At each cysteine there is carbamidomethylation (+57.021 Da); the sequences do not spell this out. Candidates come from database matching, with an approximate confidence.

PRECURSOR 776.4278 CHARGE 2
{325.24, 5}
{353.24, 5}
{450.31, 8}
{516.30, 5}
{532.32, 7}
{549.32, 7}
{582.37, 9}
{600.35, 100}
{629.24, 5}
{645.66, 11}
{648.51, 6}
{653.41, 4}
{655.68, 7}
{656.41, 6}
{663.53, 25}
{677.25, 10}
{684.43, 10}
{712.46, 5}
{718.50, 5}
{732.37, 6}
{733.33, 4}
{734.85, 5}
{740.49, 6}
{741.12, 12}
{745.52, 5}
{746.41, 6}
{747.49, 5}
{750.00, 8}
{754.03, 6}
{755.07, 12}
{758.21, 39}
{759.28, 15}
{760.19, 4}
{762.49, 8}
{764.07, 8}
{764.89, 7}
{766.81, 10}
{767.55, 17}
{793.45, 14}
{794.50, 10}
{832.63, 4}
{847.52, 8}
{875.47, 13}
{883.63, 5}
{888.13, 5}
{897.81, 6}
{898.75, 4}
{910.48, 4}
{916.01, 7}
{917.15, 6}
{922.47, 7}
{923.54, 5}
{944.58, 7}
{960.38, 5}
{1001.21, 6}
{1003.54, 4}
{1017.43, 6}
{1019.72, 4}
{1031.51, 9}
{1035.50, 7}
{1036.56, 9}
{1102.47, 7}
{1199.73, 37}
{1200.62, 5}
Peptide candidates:
1. (-17.03)-QAGIPAGVLNVVTSSR 0.99
PTMs: cyclisation to pyroglutamate on the N-terminus
Chemical formula: C67H114N20O22
Monoisotopic mass: 1550.8417 Da
Precursor error: -0.4 ppm
Explained intensity: 36%
Cleavages seen: 6 of 15
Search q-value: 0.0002
Observed mass: 1550.841 Da
Fragment annotation: y5 549.32, y6 648.51, y7 762.49, y8 875.47, y10 1031.51, y12 1199.73, y12^2 600.35, b4 353.24, b11 1003.54, y5-NH3 532.32, y7-NH3 745.52, a4 325.24, precursor-H2O^2 767.55, y12 13C 1200.62

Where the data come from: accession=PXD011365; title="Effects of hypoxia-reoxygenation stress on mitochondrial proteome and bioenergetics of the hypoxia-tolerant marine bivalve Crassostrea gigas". The sample was taken from Magallana gigas. Recorded for this sample: material: gill mitochondria; extract: phosphoprotein-enriched mitochondrial proteins. Digestion: trypsin. The spectra were recorded with CID fragmentation. Low-resolution MS/MS; allow 0.5 m/z on fragment masses.